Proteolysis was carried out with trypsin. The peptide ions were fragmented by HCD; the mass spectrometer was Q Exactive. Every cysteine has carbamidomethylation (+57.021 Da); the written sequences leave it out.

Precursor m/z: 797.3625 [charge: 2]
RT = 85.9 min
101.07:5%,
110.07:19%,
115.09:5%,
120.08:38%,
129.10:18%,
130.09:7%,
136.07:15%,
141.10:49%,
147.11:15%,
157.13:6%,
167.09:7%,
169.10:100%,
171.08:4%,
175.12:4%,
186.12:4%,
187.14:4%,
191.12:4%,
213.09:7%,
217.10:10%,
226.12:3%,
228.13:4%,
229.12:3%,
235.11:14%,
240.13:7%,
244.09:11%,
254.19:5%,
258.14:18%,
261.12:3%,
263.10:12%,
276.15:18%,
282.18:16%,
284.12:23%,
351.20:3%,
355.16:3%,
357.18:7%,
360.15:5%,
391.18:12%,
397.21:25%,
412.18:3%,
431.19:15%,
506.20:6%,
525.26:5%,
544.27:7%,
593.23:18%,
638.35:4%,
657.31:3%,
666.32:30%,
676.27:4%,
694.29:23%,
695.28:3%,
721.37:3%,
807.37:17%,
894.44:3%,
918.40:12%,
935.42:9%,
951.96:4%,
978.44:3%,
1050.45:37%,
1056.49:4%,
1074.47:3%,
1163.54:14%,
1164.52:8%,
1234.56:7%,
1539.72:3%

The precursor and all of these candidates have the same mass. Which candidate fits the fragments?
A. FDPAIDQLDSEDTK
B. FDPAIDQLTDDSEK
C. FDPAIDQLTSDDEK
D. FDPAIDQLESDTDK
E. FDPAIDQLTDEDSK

Answer C: FDPAIDQLTSDDEK. Count the b and y ions that match: 12 for A, 14 for B, 16 for C, 12 for D and 13 for E.

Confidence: 0.99
Labelled peaks:
imm. Q: 101.07
imm. F: 120.08
y1-H2O: 129.10
y1-NH3: 130.09
int. PA-CO: 141.10
y1: 147.11
int. PA: 169.10
int. DP: 213.09
int. ID: 229.12
a2: 235.11
int. DQ: 244.09
y2-H2O: 258.14
b2: 263.10
y2: 276.15
int. PAI: 282.18
int. DPA: 284.12
int. IDQ: 357.18
b3: 360.15
y3: 391.18
int. DPAI: 397.21
b4: 431.19
y4: 506.20
int. PAIDQ: 525.26
b5: 544.27
y5: 593.23
int. PAIDQL: 638.35
y12-H2O++: 657.31
y12++: 666.32
y6-H2O: 676.27
y6: 694.29
y7: 807.37
y8-NH3: 918.40
y8: 935.42
y9: 1050.45
y10: 1163.54
y11: 1234.56